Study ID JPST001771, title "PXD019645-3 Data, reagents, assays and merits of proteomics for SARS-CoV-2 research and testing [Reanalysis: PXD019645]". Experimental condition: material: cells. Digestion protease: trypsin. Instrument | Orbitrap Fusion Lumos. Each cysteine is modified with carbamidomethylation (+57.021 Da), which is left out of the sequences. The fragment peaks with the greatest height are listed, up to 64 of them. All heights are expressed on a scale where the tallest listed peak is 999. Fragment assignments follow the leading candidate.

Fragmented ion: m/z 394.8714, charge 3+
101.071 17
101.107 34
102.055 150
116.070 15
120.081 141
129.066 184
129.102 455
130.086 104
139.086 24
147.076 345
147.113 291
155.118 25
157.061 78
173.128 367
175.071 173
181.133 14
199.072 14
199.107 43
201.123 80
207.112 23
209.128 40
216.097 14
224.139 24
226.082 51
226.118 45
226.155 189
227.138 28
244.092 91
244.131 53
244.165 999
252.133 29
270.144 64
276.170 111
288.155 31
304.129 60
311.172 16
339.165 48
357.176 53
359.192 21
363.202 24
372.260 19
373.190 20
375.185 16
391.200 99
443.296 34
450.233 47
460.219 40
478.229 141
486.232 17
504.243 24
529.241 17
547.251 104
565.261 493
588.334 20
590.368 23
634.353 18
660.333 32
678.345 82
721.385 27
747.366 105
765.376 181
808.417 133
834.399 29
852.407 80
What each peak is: 101.107 imm(K); 120.081 imm(F); 129.102 y1-H2O+; 130.086 y1-NH3+; 147.076 a2+; 147.113 y1+; 157.061 b2-H2O+; 175.071 b2+; 226.155 y2-H2O+; 227.138 y2-NH3+; 244.092 b3-H2O+; 244.165 y2+; 270.144 int. SSI-H2O; 288.155 int. SSI; 357.176 b4-H2O+; 359.192 y3+; 363.202 int. SFK; 375.185 b4+; 450.233 int. SSFK; 478.229 int. SFKD; 634.353 y5+; 721.385 y6+; 808.417 y7+
Possible sequences:
1) SSSISSFKDPK (0.99)
Mods: none
Precursor error: -0.4 ppm
Intensity explained: 55%
Bond coverage: 7 of 10
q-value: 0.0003
Neutral mass: 1181.592 Da
Residues the ladder does not order: S3-I4, F7-K8